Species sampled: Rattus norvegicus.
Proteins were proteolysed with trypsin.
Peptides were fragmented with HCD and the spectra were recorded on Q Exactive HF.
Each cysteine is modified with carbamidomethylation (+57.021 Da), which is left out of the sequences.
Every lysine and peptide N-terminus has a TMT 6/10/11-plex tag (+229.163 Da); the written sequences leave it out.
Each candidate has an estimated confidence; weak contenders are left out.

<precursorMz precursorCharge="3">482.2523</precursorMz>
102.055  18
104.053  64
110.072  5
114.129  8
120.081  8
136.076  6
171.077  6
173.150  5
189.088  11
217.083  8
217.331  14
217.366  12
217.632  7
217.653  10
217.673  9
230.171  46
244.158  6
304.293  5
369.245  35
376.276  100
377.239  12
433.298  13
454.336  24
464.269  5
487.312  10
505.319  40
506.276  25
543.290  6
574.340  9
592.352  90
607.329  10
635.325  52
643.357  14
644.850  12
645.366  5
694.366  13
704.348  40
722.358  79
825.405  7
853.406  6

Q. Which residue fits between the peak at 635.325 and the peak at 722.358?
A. The gap comes to 87.033. The residue that fits is serine (S), residue mass 87.032.

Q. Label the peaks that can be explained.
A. 376.28 y1; 505.32 y2; 592.35 y3; 377.24 b1; 635.33 b3; 722.36 b4; 853.41 b5; 487.31 y2-H2O; 244.16 y2-H2O++; 574.34 y3-H2O; 704.35 b4-H2O; 607.33 a3; 694.37 a4; 825.41 a5; 189.09 internal ES-CO; 217.08 internal ES; 102.06 imm(E); 104.05 imm(M); 120.08 imm(F); 230.17 cleaved tag

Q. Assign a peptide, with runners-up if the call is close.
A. FEESMSEK
Estimated probability: 99%

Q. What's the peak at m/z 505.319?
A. m/z 505.319 is labelled y2, which refers to the last 2 residues (EK), charge 1+.

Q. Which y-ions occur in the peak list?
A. y1, y2 and y3.

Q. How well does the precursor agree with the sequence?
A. m/z calculated: 482.2513. Resulting error: +2.0 ppm.